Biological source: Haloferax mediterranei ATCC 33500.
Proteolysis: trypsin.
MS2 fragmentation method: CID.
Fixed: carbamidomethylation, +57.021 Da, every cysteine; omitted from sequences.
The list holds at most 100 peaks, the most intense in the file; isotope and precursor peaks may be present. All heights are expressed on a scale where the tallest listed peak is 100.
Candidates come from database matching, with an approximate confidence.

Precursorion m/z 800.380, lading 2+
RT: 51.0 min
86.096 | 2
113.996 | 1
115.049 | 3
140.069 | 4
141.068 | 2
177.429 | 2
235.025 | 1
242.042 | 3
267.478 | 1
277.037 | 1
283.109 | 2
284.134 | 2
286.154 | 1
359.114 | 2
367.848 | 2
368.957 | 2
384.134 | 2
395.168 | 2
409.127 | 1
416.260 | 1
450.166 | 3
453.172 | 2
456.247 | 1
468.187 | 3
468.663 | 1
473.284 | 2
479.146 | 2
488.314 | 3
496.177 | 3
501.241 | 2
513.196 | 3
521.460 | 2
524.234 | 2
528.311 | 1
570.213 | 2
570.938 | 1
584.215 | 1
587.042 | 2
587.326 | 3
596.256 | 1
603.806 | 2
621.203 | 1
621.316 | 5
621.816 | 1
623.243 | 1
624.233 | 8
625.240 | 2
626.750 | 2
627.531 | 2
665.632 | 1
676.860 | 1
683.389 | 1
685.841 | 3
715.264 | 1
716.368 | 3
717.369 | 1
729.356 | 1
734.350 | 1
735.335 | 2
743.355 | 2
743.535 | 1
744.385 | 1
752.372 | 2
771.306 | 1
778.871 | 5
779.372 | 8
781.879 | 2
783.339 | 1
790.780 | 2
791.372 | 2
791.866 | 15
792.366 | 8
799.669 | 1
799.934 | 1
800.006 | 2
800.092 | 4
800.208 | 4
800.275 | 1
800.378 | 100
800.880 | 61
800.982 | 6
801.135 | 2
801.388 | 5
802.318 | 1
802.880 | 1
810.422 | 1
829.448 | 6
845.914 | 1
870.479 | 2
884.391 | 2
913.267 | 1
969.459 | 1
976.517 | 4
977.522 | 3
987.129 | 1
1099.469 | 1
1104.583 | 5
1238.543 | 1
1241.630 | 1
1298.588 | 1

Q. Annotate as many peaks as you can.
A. parent 2+ 800.378, parent 2+ iso1 800.880, parent-NH3 2+ 791.866, parent-NH3 2+ iso1 792.366, b5 624.233, y7 829.448, y9 1104.583, y10 2+ 621.316, parent 2+ iso2 801.388, y8 976.517, b4 496.177, y11 2+ 685.841, y5 587.326, b1 115.049, y8 iso1 977.522, y6 716.368, y12 2+ 743.355, b7 884.391, int. EHQ 395.168, parent-H2O 2+ 791.372, y4 473.284, immonium L/I 86.096, b5 iso1 625.240, b3 359.114, y10 2+ iso1 621.816, b6 771.306, y3 416.260, y4-NH3 456.247, y2-NH3 286.154, y12-H2O 2+ 734.350, y10 1241.630, y6 iso1 717.369

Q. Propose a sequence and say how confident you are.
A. (carb)-ADEHQFIENGLQR
Posterior probability: 85%